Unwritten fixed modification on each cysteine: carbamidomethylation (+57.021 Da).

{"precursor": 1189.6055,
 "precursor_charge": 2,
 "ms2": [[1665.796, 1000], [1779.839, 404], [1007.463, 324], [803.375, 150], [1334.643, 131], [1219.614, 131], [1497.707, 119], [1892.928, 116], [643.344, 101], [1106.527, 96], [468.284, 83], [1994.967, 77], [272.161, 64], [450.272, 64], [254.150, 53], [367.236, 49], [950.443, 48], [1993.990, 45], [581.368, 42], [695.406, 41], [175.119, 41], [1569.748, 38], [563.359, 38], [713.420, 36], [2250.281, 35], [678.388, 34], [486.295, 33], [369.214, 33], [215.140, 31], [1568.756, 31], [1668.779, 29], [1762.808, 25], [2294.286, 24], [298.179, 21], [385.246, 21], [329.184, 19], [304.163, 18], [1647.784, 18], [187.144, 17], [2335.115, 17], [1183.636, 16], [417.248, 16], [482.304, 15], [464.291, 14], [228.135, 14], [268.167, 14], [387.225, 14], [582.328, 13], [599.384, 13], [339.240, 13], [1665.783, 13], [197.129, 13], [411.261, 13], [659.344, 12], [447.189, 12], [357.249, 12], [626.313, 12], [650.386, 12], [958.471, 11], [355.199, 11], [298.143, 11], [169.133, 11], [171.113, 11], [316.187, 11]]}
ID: VATITLNPAYDLVGFCPEIER, 99%
Modifications: only the fixed ones; Molecular formula: C107H168N26O33S; Explained intensity: 87%; Cleavages seen: 18 of 20; Protein: Phosphofructokinase (fruK, A0ABD0BNB2); Location: 5-25; Taxon: Enterobacter cloacae; Precursor neutral mass: 2377.196 Da; Order taken from the database: V1-A2, P17-E18
Peak assignments: y14 = 1665.796; y15 = 1779.839; y8 = 1007.463; y6 = 803.375; y11 = 1334.643; y10 = 1219.614; y12 = 1497.707; y16 = 1892.928; y5 = 643.344; y9 = 1106.527; b5-18 = 468.284; b3 = 272.161; b3-18 = 254.150; b4-18 = 367.236; y7 = 950.443; y17 = 1993.990; b6-18 = 581.368; b7-18 = 695.406; y1 = 175.119; y13 13C = 1569.748; b7 = 713.420; b5 = 486.295; TI internal = 215.140; y13 = 1568.756; y15-17 = 1762.808; TIT-18 internal = 298.179; b4 = 385.246; TLN internal = 329.184; y2 = 304.163; y14-18 = 1647.784; TI-28 internal = 187.144; y3 = 417.248; LN internal = 228.135; ATIT internal = 387.225; b6 = 599.384; TI-18 internal = 197.129; PAYDLV internal = 659.344; PAYD internal = 447.189; a4 = 357.249; y5-17 = 626.313; b2 = 171.113; TIT internal = 316.187

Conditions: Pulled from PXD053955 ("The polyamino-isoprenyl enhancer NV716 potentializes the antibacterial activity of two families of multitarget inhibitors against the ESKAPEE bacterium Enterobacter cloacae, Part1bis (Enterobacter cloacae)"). The sample derives from Enterobacter cloacae. The study tests whether the membrane-permeabilizing enhancer NV716 lets oxadiazolone (OX) and cyclipostin/cyclophostin (CyC) inhibitors act on Enterobacter cloacae. It identifies their protein targets by click-chemistry activity-based protein profiling. Cultures were treated with alkyne probes iBPyneOX or CyC32yne plus NV716, or DMSO plus NV716 as the control. Biotin-clicked proteins were enriched on streptavidin and compared by label-free quantification. Sample conditions: strain: ATCC 23355; material: cell lysate; extract: streptavidin enrichment of click-labelled proteins. Enzyme: trypsin. The instrument in this experiment was Q Exactive Plus. Fragment peaks have been charge-reduced to 1+ wherever their charge could be determined.